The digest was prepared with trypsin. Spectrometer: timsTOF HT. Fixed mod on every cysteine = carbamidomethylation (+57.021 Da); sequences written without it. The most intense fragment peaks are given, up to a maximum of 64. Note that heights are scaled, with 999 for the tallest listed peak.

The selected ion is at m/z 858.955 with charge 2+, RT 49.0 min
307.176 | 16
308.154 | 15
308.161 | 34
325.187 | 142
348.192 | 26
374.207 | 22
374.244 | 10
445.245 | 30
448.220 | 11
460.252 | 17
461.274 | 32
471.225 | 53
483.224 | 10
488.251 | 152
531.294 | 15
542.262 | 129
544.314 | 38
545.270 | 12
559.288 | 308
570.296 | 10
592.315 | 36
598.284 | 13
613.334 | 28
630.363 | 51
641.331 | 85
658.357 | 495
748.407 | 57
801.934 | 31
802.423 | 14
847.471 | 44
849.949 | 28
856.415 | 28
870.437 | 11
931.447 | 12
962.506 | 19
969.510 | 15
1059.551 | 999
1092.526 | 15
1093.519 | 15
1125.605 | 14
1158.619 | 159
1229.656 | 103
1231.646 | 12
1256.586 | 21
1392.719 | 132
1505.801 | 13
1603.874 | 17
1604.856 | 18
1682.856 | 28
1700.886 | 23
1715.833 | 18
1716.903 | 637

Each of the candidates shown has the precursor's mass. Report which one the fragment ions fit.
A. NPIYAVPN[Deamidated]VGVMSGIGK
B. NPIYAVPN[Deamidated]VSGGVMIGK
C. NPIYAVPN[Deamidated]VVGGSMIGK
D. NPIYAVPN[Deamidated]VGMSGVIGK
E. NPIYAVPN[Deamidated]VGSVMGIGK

A
How many b and y ions does each candidate match? 19 for A, 15 for B, 17 for C, 15 for D and 16 for E.

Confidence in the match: 99%
Annotated peaks:
ion	m/z
y11+	1059.551
precursor+	1716.903
b6+	658.357
b5+	559.288
y12+	1158.619
b4+	488.251
b3+	325.187
y14+	1392.719
b5-NH3+	542.262
y13+	1229.656
b6-NH3+	641.331
y8+	748.407
b4-NH3+	471.225
a6+	630.363
y9+	847.471
internal PIYAV	544.314
y6+	592.315
b3-NH3+	308.161
y5+	461.274
y16++	801.934
internal PIYA	445.245
precursor-H2O++	849.949
internal IYA	348.192
internal PIY	374.207
y10+	962.506
b3-H2O+	307.176
b9+	969.510
a5+	531.294
b11+	1125.605
y15+	1505.801
b8+	870.437
y4+	374.244